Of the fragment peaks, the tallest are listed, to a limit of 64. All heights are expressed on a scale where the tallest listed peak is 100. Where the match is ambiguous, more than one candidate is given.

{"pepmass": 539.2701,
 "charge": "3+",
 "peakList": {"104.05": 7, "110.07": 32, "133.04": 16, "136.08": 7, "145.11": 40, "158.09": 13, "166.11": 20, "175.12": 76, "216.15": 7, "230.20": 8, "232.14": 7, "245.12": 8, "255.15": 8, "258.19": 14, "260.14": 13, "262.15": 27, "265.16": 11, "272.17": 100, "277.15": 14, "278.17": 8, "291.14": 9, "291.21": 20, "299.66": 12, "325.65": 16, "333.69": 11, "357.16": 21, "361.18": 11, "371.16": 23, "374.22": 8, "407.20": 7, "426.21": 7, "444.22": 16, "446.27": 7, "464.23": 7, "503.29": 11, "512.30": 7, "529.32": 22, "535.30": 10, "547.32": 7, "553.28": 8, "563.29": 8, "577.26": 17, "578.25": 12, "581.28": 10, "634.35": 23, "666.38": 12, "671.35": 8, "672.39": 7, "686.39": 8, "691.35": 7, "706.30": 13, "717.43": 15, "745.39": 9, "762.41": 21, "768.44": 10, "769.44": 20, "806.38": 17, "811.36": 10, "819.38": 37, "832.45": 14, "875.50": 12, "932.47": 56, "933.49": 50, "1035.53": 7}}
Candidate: (itraq4)-DPSHC(cam)LQSTALSR
How sure: 99%
Molecular formula: C63[13C]3H110N21[15N]O23S
Error: -1.3 ppm
Backbone bonds with an ion: 10 of 12
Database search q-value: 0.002
Species: Mus musculus
Order taken from the database: P2-S3, A10-L11
Labelled peaks:
y1	175.12
y2	262.15
y4	446.27
y5	547.32
y6	634.35
y7	762.41
y8	875.50
y9	1035.53
b1	260.14
b3	444.22
b4	581.28
b4^2	291.14
b5^2	371.16
y1-17	158.09
y2-17	245.12
y7-17	745.39
b3-18	426.21
b9-17^2	577.26
a1	232.14
a4	553.28
Imm-H	110.07
Imm-C(cam)	133.04
cleaved tag	145.11

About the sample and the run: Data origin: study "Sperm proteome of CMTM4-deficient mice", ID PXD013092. The sample material stems from Mus musculus. Sample conditions: material: sperm; itraq mix: Cmtm4 knockout and wild type. Proteins were subjected to digestion with trypsin. Recorded on Q Exactive.